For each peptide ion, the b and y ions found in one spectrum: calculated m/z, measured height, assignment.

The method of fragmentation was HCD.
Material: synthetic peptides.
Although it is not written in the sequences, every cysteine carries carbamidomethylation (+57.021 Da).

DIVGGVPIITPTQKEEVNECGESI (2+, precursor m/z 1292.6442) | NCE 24
229.118 <57> (b2); 328.187 <132> (b3)
442.230 <473> (b5); 541.298 <797> (b6)
565.229 <193> (y5); 751.435 <149> (b8)
808.314 <147> (y7); 864.519 <207> (b9)
965.567 <231> (b10); 1022.499 <999> (y18^2+)
1129.054 <195> (y21^2+); 1178.589 <102> (y22^2+)
1183.581 <152> (b22^2+)

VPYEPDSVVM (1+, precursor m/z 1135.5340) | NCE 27
197.128 <102> (b2); 360.192 <59> (b3)
489.234 <497> (b4); 647.307 <984> (y6)
701.314 <226> (b6); 776.349 <92> (y7)
788.346 <472> (b7); 887.415 <999> (b8)
986.483 <572> (b9); 1036.466 <254> (y9)

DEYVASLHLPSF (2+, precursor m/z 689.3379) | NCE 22
166.086 <132> (y1); 245.077 <612> (b2)
253.118 <36> (y2); 350.171 <386> (y3)
408.140 <999> (b3); 436.237 <6> (y8^2+)
458.214 <9> (b8^2+); 463.255 <122> (y4)
485.771 <16> (y9^2+); 507.209 <543> (b4)
514.756 <27> (b9^2+); 563.282 <44> (b10^2+)
567.303 <378> (y10^2+); 578.246 <232> (b5)
600.314 <162> (y5); 606.798 <81> (b11^2+)
665.278 <62> (b6); 713.398 <110> (y6)
778.362 <15> (b7); 800.430 <432> (y7)
871.467 <982> (y8); 915.421 <106> (b8)
970.536 <402> (y9); 1028.505 <283> (b9)
1125.557 <9> (b10); 1133.599 <187> (y10)
1212.589 <65> (b11)